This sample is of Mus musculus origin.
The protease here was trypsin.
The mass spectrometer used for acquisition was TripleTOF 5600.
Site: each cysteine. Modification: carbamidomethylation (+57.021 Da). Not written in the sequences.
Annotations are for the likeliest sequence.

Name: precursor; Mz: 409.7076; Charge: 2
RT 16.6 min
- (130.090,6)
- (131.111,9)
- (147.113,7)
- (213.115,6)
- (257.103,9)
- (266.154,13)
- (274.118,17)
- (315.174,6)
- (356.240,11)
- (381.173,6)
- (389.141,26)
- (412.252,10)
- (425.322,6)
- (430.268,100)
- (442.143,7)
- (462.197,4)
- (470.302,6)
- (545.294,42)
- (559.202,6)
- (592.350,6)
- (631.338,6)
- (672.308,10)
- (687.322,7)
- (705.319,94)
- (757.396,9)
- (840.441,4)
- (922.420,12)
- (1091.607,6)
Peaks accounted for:
147.113	y1
274.118	b2
412.252	y4-H2O
430.268	y4
545.294	y5
672.308	b6
687.322	y6-H2O
705.319	y6
Proposed sequence: LCDPSVK [very high]
Formula: C34H59N9O12S | Intensity explained: 64% | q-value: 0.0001 | Precursor neutral mass: 817.401 Da